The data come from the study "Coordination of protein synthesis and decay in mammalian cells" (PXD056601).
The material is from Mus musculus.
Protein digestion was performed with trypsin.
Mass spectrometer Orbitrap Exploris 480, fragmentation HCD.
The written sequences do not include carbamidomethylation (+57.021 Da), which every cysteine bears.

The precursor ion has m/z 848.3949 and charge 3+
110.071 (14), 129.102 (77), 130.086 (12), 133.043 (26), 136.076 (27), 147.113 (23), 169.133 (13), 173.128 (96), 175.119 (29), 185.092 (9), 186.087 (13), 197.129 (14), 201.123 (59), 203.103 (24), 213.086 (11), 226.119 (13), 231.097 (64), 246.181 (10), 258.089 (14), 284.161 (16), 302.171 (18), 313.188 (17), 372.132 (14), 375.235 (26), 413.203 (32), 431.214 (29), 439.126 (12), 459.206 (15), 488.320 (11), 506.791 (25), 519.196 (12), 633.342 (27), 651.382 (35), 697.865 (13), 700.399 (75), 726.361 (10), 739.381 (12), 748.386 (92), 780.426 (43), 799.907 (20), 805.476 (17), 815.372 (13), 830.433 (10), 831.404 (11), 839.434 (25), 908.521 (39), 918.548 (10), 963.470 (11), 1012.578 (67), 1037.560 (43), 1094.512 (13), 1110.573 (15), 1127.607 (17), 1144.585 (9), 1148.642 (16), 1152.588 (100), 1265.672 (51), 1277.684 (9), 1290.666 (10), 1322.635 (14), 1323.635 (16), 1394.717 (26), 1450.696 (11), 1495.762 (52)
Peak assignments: y1 147.113; y2 246.181; y6 700.399; y9 1012.578; y9++ 506.791; y10 1127.607; y11 1290.666; y12 1450.696; y21+++ 815.372; b2 197.129; y1-H2O 129.102; y1-NH3 130.086; y10-NH3 1110.573; a2 169.133; internal-PSK 313.188; internal-PCN 372.132; internal-CYD 439.126; imm(C(cam)) 133.043; imm(Y) 136.076
Candidate peptides: {"VPCNFTMTAACYDPSKPQTQVK": 0.90}
PTMs: only the fixed ones
Theoretical neutral mass: 2542.1655 Da
Precursor mass error: -1.0 ppm
Matched intensity: 28%
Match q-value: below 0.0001
Protein's organism: Mus musculus
Neutral mass: 2542.163 Da
Stretches of unproven order: C3-A10, P14-K16, P17-Q20
Likely interfering peptide: TVTEIDEKEYISLR, charge 2, m/z 848.44; its peaks: y1 175.119; b2 201.123; b3 302.171; y3 375.235; b4 431.214; y4 488.320; y5 651.382; y6 780.426; y7 908.521; y8 1037.560; y9 1152.588; y10 1265.672; y11 1394.717; y12 1495.762